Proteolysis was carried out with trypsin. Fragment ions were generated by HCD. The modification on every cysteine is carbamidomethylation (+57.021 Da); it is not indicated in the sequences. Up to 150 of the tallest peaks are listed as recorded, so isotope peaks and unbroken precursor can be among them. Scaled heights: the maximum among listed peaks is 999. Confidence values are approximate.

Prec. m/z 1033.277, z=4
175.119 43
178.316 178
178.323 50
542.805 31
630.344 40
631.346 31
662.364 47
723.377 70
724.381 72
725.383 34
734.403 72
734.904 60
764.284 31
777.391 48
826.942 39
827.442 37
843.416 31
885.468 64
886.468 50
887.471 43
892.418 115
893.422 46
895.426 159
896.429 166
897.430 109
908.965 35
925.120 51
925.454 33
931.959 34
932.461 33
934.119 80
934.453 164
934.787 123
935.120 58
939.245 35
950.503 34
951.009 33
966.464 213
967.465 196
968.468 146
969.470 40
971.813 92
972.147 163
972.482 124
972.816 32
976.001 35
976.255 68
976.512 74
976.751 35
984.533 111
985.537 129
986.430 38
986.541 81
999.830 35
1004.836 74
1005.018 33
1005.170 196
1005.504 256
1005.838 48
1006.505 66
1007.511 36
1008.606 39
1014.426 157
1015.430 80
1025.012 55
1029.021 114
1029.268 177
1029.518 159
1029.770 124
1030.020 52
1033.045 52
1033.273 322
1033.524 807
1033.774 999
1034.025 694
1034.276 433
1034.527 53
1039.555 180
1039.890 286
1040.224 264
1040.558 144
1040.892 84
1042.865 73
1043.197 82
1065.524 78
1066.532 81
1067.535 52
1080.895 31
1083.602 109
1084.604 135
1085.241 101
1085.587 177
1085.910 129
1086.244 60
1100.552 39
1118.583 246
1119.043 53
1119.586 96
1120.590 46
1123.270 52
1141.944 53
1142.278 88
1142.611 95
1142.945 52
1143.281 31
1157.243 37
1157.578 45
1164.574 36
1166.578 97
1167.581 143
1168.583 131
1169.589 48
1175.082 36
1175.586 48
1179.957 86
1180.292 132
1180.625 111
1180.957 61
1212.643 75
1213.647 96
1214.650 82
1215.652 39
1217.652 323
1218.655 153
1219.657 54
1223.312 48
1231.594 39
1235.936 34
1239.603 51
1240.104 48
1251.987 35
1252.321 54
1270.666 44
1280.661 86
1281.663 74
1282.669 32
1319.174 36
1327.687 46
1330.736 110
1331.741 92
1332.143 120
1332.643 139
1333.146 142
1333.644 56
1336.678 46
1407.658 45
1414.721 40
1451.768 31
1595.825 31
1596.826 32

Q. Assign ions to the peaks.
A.
precursor⁴⁺+2i: 1033.774
precursor⁴⁺+i: 1033.524
precursor⁴⁺+3i: 1034.025
y(11): 1217.652
precursor⁴⁺: 1033.273
y(28)³⁺+i: 1039.890
y(28)³⁺+2i: 1040.224
b(27)³⁺+2i: 1005.504
y(10): 1118.583
b(27)³⁺+i: 1005.170
y(28)³⁺: 1039.555
precursor-NH3⁴⁺+i: 1029.268
b(25)³⁺+i: 934.453
b(26)³⁺+i: 972.147
precursor-NH3⁴⁺+2i: 1029.518
b(9): 1014.426
y(11)+i: 1218.655
y(28)³⁺+3i: 1040.558
b(24)²⁺+2i: 1333.146
b(24)²⁺+i: 1332.643
y(32)³⁺+i: 1180.292
b(26)³⁺+2i: 972.482
precursor-NH3⁴⁺+3i: 1029.770
b(25)³⁺+2i: 934.787
b(24)²⁺: 1332.143
y(8): 892.418
precursor-NH3⁴⁺: 1029.021
y(32)³⁺+2i: 1180.625
y(12): 1330.736
y(29)³⁺: 1085.241
b(21)-NH3²⁺: 1166.578
y(10)+i: 1119.586
y(31)³⁺+2i: 1142.611
b(26)³⁺: 971.813
y(12)+i: 1331.741
y(31)³⁺+i: 1142.278
y(32)³⁺: 1179.957
b(25)³⁺: 934.119
b(9)+i: 1015.430
b(27)³⁺: 1004.836
y(19)³⁺: 724.381
y(13)²⁺: 734.403
y(32)³⁺+3i: 1180.957
y(13)²⁺+i: 734.904
b(25)³⁺+3i: 935.120
b(24)²⁺+3i: 1333.644
y(11)+2i: 1219.657
y(31)³⁺: 1141.944
y(31)³⁺+3i: 1142.945
b(22)²⁺: 1239.603
b(27)³⁺+3i: 1005.838
b(22)²⁺+i: 1240.104
y(7): 777.391
b(21)²⁺+i: 1175.586
y(6): 662.364
y(10)+2i: 1120.590
y(8)+i: 893.422
y(1): 175.119
y(15)²⁺: 826.942
a(9): 986.430
y(15)²⁺+i: 827.442
b(21)²⁺: 1175.082
b(17)²⁺: 931.959
b(17)²⁺+i: 932.461
b(26)³⁺+3i: 972.816
b(7): 764.284

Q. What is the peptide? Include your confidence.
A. {"DDFSQNGLHPQVRPSALPFEIEGQHLVLIDDVLMSGR": "98%"}

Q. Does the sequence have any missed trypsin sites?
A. Count: 0.